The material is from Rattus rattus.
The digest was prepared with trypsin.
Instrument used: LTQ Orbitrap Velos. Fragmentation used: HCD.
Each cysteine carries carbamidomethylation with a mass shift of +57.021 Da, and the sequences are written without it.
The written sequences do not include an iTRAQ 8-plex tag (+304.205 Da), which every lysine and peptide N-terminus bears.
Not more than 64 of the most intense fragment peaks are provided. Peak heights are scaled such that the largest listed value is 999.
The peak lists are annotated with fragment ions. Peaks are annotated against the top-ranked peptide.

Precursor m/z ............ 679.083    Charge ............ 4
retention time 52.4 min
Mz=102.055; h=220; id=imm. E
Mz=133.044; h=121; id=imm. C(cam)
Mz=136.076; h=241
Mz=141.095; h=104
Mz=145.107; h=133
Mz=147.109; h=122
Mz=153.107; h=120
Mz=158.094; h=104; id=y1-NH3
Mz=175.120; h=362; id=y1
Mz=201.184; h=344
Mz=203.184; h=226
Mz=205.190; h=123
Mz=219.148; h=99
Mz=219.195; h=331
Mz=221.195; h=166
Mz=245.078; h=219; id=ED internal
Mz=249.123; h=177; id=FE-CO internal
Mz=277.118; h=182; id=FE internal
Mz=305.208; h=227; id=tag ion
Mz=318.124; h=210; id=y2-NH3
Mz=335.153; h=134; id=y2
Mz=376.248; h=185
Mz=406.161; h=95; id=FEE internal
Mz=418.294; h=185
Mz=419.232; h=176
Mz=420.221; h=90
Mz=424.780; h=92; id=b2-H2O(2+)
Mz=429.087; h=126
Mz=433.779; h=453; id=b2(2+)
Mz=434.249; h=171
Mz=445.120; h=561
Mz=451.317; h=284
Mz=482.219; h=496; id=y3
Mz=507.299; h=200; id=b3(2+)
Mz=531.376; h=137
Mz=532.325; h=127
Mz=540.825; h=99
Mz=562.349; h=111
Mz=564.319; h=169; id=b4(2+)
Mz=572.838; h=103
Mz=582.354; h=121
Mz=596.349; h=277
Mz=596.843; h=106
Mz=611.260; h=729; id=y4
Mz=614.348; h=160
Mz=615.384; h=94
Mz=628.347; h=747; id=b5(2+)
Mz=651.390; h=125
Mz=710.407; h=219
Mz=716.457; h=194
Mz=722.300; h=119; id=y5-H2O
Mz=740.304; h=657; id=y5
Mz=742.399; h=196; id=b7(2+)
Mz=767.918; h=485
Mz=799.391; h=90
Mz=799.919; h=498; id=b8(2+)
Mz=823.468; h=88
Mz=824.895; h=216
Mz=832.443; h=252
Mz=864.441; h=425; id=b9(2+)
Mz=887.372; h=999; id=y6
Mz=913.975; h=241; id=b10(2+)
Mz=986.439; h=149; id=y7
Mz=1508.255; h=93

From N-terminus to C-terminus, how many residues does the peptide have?
16 residues in total.

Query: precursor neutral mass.
The value is 2712.303 Da, the product of (m/z − 1.00728) and 4.

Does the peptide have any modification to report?
Yes, report oxidation on M3.

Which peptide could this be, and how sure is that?
EKM(+15.99)NQVEDEVFEEFCR
Est. probability: 99%